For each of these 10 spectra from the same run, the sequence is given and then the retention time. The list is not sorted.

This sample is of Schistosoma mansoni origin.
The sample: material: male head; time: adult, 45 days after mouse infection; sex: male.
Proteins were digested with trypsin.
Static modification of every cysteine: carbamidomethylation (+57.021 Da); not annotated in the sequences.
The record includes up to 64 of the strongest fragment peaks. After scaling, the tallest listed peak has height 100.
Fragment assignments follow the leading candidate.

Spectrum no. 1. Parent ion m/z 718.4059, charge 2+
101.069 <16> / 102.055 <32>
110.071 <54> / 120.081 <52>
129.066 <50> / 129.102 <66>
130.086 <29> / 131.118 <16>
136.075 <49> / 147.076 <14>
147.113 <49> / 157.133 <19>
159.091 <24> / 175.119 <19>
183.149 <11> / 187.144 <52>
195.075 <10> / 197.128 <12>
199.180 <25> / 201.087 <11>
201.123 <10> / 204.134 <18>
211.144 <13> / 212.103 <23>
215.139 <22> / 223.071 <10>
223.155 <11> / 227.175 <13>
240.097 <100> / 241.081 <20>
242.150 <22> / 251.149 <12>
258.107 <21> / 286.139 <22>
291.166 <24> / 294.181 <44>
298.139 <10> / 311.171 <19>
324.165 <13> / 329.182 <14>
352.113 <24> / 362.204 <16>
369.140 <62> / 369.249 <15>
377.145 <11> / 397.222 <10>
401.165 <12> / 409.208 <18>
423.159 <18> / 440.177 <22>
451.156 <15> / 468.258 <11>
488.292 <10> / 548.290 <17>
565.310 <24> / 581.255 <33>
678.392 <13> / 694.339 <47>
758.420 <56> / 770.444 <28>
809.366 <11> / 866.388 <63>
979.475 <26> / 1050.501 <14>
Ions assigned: 129.102 = y1-H2O, 758.420 = y7, 110.071 = immonium H, 147.113 = y1, 130.086 = y1-NH3, 291.166 = y3, 565.310 = b5, 159.091 = immonium W, 242.150 = b2, 311.171 = b3-H2O, 204.134 = y2, 362.204 = y4, 329.182 = b3, 678.392 = b6, 324.165 = int. SVH, 468.258 = int. PLWA, 397.222 = int. PLW
Candidates:
#1 LQSVHIPLWASGK (confident)
Apparently also in the isolation window: EQEALGDLGDDFK, charge 2, m/z 718.83; its peaks: 258.107 = b2, 294.181 = y2, 409.208 = y3, 581.255 = y5, 694.339 = y6, 809.366 = y7, 866.388 = y8, 979.475 = y9
RT (min): 100.3

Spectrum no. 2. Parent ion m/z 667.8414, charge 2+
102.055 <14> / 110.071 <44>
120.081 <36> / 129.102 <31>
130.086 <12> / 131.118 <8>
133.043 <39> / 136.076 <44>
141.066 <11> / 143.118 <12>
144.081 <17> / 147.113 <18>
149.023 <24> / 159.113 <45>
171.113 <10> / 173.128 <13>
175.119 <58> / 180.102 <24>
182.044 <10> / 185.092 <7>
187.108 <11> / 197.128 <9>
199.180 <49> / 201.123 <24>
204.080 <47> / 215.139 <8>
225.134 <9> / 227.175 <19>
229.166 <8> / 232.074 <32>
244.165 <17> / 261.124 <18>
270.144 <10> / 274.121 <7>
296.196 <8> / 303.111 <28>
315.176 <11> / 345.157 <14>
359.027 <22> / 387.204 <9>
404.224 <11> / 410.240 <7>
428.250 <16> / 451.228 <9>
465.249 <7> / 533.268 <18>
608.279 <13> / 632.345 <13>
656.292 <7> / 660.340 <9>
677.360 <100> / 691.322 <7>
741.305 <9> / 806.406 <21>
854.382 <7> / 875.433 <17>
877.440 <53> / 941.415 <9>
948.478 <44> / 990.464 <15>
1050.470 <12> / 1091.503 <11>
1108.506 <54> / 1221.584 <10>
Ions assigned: 677.360 = y5, 175.119 = y1, 1108.506 = y9, 877.440 = y7, 199.180 = a2, 136.076 = immonium Y, 948.478 = y8, 133.043 = immonium C(cam), 303.111 = int. CAA, 806.406 = y6, 227.175 = b2, 345.157 = int. LCA, 102.055 = immonium E, 1221.584 = y10, 387.204 = b3, 660.340 = y5-NH3
Candidates:
#1 ILCAAEPYIER (confident)
RT (min): 81.3

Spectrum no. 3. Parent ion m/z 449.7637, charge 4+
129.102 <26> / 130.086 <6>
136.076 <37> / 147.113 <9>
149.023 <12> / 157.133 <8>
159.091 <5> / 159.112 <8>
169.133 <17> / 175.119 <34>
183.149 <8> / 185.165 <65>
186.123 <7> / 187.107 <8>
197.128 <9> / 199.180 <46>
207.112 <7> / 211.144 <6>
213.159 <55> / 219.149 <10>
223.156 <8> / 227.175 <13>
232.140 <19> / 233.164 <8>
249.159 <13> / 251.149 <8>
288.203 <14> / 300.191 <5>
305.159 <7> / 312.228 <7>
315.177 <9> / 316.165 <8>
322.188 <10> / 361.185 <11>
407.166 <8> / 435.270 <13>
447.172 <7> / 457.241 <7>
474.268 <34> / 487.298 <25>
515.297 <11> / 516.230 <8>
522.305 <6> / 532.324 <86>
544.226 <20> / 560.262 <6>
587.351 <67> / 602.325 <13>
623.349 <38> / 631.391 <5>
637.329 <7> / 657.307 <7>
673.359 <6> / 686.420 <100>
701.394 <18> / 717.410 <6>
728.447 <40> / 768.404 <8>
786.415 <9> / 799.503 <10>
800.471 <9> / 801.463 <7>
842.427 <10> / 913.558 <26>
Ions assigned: 532.324 = y4, 199.180 = a2, 728.447 = y6, 175.119 = y1, 913.558 = y8, 544.226 = int. PDGHH, 435.270 = y3, 227.175 = b2, 515.297 = y4-NH3, 322.188 = y2, 407.166 = int. PDGH, 305.159 = y2-NH3, 447.172 = int. DGHH, 657.307 = int. PDGHHI, 631.391 = y5
Candidates:
#1 LLPDGHHIGKPVPLFR (confident)
RT (min): 79.8

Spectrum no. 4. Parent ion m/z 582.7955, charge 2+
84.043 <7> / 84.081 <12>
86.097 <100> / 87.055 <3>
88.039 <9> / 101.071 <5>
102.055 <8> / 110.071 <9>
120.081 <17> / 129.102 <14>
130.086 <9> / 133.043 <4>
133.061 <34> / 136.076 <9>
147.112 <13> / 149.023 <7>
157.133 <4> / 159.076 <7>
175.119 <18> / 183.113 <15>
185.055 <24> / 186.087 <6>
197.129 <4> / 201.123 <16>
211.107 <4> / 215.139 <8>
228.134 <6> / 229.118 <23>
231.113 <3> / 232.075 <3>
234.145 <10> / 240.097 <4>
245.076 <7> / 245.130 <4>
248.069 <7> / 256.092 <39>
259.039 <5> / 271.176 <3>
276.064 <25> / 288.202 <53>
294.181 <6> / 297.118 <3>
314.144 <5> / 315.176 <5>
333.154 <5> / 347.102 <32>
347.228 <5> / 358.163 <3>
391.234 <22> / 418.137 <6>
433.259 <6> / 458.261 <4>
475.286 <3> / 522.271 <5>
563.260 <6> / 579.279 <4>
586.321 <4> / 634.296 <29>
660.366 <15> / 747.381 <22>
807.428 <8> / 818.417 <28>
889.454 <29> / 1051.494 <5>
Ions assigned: 86.097 = immonium L/I, 229.118 = b2, 120.081 = immonium F, 201.123 = a2, 660.366 = y6, 129.102 = y1-H2O, 147.112 = y1, 84.081 = immonium K-NH3, 234.145 = y2, 88.039 = immonium D, 130.086 = y1-NH3, 807.428 = y7, 102.055 = immonium E, 84.043 = immonium E-H2O, 314.144 = int. GQQ, 1051.494 = y9, 347.228 = y3, 333.154 = int. FGQ, 101.071 = immonium Q, 586.321 = y5-NH3, 458.261 = y4-NH3, 211.107 = b2-H2O, 475.286 = y4, 358.163 = b3
Candidates:
#1 LDEFGQQLSK (confident)
Apparently also in the isolation window: DCAAIACDLR, charge 2, m/z 582.76; its peaks: 175.119 = y1, 276.064 = b2, 288.202 = y2, 347.102 = b3, 418.137 = b4, 563.260 = y4, 634.296 = y5, 747.381 = y6, 818.417 = y7, 889.454 = y8
RT (min): 60.2

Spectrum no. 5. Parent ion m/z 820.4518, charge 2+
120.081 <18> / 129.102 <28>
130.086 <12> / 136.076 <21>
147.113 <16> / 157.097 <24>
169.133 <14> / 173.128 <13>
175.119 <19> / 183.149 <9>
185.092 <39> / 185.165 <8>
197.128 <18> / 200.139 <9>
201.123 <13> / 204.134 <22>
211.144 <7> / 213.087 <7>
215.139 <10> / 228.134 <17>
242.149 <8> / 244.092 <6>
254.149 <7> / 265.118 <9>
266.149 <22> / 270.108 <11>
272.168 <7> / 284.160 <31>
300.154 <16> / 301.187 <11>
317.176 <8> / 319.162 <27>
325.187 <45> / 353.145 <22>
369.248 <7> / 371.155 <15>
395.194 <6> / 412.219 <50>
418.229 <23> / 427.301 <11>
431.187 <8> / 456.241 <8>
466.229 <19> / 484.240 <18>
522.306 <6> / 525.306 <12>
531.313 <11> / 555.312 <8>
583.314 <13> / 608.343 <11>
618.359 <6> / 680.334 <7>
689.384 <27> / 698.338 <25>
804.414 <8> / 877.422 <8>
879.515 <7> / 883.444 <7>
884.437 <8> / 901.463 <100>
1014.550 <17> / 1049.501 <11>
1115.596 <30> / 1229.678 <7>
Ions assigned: 901.463 = y9, 412.219 = b4, 325.187 = int. PVQ, 185.092 = b2, 284.160 = b3, 1115.596 = y11, 129.102 = y1-H2O, 689.384 = y7, 319.162 = y3, 157.097 = a2, 418.229 = y4, 204.134 = y2, 266.149 = b3-H2O, 484.240 = int. PDGTI, 197.128 = int. PV, 228.134 = int. VQ, 1014.550 = y10, 147.113 = y1, 371.155 = int. PDGT, 169.133 = int. PV-CO, 525.306 = b5, 130.086 = y1-NH3, 608.343 = b6-H2O, 270.108 = int. PDG, 531.313 = y5, 215.139 = int. IT, 200.139 = int. VQ-CO, 183.149 = int. LP-CO, 242.149 = int. QI, 804.414 = y8, 884.437 = y9-NH3, 211.144 = int. LP, 883.444 = y9-H2O, 213.087 = int. PD, 395.194 = b4-NH3
Candidates:
#1 SPVQITLPDGTIVDGK (confident)
RT (min): 124.5

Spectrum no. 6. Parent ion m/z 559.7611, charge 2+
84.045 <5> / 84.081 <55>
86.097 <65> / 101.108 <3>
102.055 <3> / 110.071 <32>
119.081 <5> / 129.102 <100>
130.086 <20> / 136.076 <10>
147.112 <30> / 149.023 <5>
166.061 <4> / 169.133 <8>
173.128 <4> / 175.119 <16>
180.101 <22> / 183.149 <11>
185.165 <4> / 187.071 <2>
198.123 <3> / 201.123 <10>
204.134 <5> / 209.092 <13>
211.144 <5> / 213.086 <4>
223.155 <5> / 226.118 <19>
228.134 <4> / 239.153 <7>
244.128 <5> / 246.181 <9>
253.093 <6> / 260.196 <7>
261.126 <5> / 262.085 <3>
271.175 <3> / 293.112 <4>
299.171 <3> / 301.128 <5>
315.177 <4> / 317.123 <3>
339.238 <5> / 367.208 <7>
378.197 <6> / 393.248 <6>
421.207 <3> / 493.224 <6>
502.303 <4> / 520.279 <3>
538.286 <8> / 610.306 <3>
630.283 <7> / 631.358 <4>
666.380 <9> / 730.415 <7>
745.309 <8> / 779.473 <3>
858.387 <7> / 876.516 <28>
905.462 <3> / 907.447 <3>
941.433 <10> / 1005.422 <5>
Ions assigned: 129.102 = y1-H2O, 86.097 = immonium L/I, 84.081 = immonium K-NH3, 110.071 = immonium H, 147.112 = y1, 130.086 = y1-NH3, 941.433 = y9-CH4SO, 745.309 = y7, 858.387 = y8, 630.283 = y6, 378.197 = y4, 493.224 = y5, 204.134 = y2, 261.126 = b2, 1005.422 = y9, 101.108 = immonium K
Candidates:
#1 IM(ox)LDHDSSGK (confident)
RT (min): 17.7

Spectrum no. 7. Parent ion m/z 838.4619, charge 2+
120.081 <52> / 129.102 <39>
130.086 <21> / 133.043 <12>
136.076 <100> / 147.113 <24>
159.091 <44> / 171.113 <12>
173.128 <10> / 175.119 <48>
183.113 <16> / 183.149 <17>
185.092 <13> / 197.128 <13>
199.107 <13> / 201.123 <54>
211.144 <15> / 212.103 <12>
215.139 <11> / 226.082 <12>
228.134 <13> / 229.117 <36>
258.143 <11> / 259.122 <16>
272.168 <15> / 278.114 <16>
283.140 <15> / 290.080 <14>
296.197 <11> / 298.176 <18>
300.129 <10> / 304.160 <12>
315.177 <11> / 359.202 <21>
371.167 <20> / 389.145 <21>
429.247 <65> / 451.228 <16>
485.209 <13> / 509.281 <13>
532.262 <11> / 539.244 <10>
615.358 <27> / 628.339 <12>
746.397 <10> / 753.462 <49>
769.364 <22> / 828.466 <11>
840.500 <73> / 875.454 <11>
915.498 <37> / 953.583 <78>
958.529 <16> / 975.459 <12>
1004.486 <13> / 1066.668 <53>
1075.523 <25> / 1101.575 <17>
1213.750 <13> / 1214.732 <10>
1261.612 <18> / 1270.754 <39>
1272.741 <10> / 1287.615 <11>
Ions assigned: 136.076 = immonium Y, 953.583 = y9, 840.500 = y8, 1066.668 = y10, 120.081 = immonium F, 753.462 = y7, 175.119 = y1, 1270.754 = y12, 389.145 = b3-NH3, 359.202 = y3, 298.176 = int. LSP, 1101.575 = b10-H2O, 278.114 = b2, 272.168 = y2, 1213.750 = y11, 296.197 = int. PVV, 300.129 = int. NQG
Candidates:
#1 YNQGFILSPVVVSPR (confident)
RT (min): 135.6

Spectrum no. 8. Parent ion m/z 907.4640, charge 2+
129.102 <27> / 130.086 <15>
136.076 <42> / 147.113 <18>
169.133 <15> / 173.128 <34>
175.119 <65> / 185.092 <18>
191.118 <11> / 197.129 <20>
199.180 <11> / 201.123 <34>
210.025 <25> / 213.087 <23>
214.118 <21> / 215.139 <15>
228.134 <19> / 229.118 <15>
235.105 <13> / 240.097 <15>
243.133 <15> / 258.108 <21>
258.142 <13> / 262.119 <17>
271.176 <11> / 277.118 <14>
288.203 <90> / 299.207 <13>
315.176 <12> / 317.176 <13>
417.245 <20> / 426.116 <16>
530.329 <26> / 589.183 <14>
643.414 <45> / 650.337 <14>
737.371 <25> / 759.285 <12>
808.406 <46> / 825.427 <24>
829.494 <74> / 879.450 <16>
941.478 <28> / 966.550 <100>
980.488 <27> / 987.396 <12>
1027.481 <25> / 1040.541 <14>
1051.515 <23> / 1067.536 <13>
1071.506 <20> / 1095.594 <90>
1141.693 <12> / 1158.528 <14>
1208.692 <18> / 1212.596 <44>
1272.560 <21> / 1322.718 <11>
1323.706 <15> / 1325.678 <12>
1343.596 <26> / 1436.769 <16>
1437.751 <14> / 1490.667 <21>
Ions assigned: 966.550 = y7, 1095.594 = y8, 288.203 = y2, 829.494 = y6, 175.119 = y1, 643.414 = y5, 530.329 = y4, 213.087 = b2-H2O, 417.245 = y3, 1436.769 = y11, 271.176 = y2-NH3, 1322.718 = y10
Candidates:
#1 ETFNNLEHWLLELR (confident)
RT (min): 181.8

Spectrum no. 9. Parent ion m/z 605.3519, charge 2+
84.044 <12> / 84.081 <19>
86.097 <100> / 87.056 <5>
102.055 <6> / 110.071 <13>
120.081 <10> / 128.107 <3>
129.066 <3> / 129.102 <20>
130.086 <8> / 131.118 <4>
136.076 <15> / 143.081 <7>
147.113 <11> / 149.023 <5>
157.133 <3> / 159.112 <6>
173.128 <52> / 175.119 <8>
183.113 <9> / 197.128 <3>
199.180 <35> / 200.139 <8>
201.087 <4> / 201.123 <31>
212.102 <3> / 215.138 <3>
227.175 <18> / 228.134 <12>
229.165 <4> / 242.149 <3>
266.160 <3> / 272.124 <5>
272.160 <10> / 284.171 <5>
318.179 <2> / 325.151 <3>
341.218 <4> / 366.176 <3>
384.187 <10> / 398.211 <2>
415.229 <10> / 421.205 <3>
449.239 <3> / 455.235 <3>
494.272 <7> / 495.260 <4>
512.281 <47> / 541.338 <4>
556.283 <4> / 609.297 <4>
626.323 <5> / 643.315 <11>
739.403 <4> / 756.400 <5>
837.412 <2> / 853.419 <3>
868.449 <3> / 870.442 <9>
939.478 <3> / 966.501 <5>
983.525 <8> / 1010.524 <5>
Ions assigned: 86.097 = immonium L/I, 199.180 = a2, 129.102 = y1-H2O, 84.081 = immonium K-NH3, 227.175 = b2, 110.071 = immonium H, 147.113 = y1, 643.315 = y6, 870.442 = y8, 130.086 = y1-NH3, 983.525 = y9, 284.171 = y2, 87.056 = immonium N, 756.400 = y7, 966.501 = y9-NH3, 556.283 = y5, 341.218 = int. ILN, 266.160 = y2-H2O, 455.235 = y4, 853.419 = y8-NH3, 398.211 = y3
Candidates:
#1 LILNLSTGNHK (confident)
RT (min): 54.2

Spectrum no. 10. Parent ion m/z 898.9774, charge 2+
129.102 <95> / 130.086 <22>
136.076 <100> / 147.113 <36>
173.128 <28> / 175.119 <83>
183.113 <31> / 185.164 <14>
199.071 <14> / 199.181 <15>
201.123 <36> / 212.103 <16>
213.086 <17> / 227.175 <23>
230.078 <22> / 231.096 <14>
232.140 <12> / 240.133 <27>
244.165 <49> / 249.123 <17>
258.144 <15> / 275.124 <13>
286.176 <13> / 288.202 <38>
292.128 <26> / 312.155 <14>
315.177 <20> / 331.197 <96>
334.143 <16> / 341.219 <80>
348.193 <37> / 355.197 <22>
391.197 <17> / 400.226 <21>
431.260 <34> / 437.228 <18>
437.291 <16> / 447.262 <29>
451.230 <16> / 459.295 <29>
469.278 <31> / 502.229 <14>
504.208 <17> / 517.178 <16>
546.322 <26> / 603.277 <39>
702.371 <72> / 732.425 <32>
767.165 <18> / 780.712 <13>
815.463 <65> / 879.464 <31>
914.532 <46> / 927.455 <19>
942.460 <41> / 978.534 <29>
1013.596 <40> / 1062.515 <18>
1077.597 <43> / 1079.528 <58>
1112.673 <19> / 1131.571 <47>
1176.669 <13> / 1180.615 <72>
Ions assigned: 331.197 = y3, 129.102 = y1-H2O, 815.463 = y8-CH4SO, 914.532 = y9-CH4SO, 1077.597 = y10, 1013.596 = y10-CH4SO, 603.277 = b6-H2O, 201.123 = b2, 147.113 = y1, 732.425 = y7, 183.113 = b2-H2O, 879.464 = y8, 978.534 = y9, 459.295 = y4, 173.128 = a2, 292.128 = int. SGF, 546.322 = y5, 130.086 = y1-NH3, 1112.673 = y11-CH4SO, 391.197 = int. SGFV, 334.143 = int. VM(ox)S, 312.155 = b3-H2O, 1176.669 = y11
Candidates:
#1 VTESGFVVVM(ox)SVSKPSK (confident)
RT (min): 70.4